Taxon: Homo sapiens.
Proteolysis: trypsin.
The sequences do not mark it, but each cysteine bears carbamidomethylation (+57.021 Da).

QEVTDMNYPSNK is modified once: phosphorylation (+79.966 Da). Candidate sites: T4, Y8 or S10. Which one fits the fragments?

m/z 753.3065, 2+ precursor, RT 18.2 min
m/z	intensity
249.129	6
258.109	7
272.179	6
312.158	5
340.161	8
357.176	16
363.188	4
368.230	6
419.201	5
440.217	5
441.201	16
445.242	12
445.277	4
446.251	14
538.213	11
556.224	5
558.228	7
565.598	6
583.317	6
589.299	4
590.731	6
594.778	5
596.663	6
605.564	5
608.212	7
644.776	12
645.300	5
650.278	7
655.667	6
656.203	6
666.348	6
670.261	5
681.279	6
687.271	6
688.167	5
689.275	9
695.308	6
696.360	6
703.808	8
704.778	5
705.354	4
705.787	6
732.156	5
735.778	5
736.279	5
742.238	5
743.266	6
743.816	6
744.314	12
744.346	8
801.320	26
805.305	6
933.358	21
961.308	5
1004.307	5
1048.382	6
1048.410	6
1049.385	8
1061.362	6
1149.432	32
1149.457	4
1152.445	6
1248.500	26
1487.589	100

Y8 is the site: QEVTDMNY(+79.97)PSNK. y4 at 445.242 and b8 at 1061.362 can be explained by Y8 but not by S10. A modification at Y8 accounts for y7 at 933.358 and y8 at 1048.382, whereas one at T4 does not.

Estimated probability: 99%
Annotation:
445.24	y4
933.36	y7
1048.38	y8
1149.43	y9
1248.50	y10
689.28	y11²⁺
258.11	b2
357.18	b3
1061.36	b8
670.26	y5-H2O
440.22	b4-H2O
441.20	b4-NH3
556.22	b5-NH3
687.27	b6-NH3
1049.39	y8+i